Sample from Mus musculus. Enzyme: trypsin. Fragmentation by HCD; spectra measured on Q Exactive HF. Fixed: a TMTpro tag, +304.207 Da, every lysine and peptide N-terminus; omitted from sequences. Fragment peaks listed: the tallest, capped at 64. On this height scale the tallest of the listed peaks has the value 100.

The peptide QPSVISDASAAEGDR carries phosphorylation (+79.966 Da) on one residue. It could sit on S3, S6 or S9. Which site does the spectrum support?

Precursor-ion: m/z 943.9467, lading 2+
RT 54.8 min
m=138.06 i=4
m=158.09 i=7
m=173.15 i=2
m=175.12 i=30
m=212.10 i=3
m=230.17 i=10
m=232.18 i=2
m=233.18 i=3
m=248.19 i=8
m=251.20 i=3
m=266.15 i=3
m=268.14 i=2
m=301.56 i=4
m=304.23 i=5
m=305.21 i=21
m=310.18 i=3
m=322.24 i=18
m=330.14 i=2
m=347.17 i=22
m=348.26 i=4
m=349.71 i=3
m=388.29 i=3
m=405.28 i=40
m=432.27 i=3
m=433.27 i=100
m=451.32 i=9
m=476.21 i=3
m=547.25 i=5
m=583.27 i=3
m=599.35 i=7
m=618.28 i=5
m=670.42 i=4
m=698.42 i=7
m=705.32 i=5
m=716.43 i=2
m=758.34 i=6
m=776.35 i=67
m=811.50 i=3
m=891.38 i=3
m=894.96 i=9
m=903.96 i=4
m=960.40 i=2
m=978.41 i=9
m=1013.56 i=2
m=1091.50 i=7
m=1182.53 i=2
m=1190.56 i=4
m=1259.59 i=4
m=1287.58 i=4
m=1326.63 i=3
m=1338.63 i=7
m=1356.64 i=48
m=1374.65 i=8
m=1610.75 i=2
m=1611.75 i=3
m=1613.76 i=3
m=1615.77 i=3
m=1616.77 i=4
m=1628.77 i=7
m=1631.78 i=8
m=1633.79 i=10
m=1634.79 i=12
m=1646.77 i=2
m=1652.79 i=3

S3 carries the modification: QPS(ph)VISDASAAEGDR. Placement on S3 fits y10 at 978.41, y11 at 1091.50 and y12 at 1190.56; placement on S6 does not. ion(s): y8 at 776.35, y10 at 978.41 and y11 at 1091.50 | fits: S3 | does not fit: S9.

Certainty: 0.99
Peaks accounted for: 158.09 -> y1-NH3; 175.12 -> y1; 305.21 -> cleaved tag; 330.14 -> y3-NH3; 347.17 -> y3; 405.28 -> a1; 433.27 -> b1; 476.21 -> y4; 547.25 -> y5; 599.35 -> b3-H3PO4; 618.28 -> y6; 698.42 -> b4-H3PO4; 705.32 -> y7; 758.34 -> y8-H2O; 776.35 -> y8; 811.50 -> b5-H3PO4; 891.38 -> y9; 894.96 -> precursor-H3PO4²⁺; 960.40 -> y10-H2O; 978.41 -> y10; 1013.56 -> b7-H3PO4; 1091.50 -> y11; 1190.56 -> y12; 1259.59 -> y13-H3PO4; 1356.64 -> y14-H3PO4